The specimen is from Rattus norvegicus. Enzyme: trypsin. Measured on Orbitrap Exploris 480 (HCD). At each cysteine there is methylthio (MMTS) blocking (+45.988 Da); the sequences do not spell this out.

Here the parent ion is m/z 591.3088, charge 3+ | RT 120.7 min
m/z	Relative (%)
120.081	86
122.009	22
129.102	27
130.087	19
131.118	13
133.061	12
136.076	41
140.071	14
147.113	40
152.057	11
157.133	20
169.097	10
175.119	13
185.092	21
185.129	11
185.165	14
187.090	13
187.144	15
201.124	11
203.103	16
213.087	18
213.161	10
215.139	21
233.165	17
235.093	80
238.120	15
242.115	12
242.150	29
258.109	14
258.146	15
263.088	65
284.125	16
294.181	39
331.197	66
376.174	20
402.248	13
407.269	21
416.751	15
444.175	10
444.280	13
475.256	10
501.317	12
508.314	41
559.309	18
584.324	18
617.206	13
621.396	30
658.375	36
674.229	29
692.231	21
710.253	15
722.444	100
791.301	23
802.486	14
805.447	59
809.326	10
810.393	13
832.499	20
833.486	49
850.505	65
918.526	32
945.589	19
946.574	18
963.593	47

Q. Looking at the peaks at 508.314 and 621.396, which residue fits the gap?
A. Gap of 113.082 observed, consistent with residue mass 113.084 for leucine or isoleucine (L/I).

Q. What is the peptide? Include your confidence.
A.
1) ETACTTGVLQTLTLFK, secure, 99%

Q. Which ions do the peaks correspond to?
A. 722.444 -> y6, 120.081 -> F immonium, 850.505 -> y7, 833.486 -> y7-NH3, 963.593 -> y8, 508.314 -> y4, 147.113 -> y1, 294.181 -> y2, 621.396 -> y5, 242.150 -> int(LQ), 129.102 -> y1-H2O, 791.301 -> b8-H2O, 407.269 -> y3, 692.231 -> b7-H2O, 215.139 -> int(TL), 832.499 -> y7-H2O, 945.589 -> y8-H2O, 130.087 -> y1-NH3, 213.087 -> b2-H2O, 946.574 -> y8-NH3, 284.125 -> b3-H2O, 203.103 -> a2, 416.751 -> y7-H2O 2+, 187.144 -> int(TL-CO), 258.146 -> int(TGV), 710.253 -> b7, 185.165 -> int(VL-CO), 809.326 -> b8, 213.161 -> int(VL)